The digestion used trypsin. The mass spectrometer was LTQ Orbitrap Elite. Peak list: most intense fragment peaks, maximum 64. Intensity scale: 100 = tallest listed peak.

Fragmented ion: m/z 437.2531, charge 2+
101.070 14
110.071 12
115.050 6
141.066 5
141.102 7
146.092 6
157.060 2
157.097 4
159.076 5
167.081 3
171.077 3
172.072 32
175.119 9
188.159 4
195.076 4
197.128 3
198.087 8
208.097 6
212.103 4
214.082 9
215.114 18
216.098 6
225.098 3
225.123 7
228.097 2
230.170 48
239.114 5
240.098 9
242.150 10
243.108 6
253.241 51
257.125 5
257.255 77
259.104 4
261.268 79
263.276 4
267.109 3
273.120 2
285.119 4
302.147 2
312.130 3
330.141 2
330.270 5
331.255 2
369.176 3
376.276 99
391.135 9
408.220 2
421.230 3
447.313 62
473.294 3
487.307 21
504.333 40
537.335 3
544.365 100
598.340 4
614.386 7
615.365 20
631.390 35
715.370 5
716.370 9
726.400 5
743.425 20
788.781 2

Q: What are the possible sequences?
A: GGGASPAK[+229.1629] - 0.99

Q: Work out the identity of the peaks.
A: 115.05 = b2, 172.07 = b3, 198.09 = int. GAS-H2O, 215.11 = a4, 216.10 = int. GAS, 225.10 = b4-H2O, 230.17 = intact tag, 243.11 = b4, 273.12 = int. GGAS, 302.15 = a5, 312.13 = b5-H2O, 330.14 = b5, 376.28 = y1, 447.31 = y2, 544.37 = y3

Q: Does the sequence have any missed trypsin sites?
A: None were missed.

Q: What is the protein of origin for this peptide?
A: High mobility group protein B1 (MGAL_10B077304, A0A8B6H1K1), residues 164 to 171.

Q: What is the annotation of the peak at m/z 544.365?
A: The peak at m/z 544.365 comes from y3, that is, the last 3 residues (PAK), charge 1+.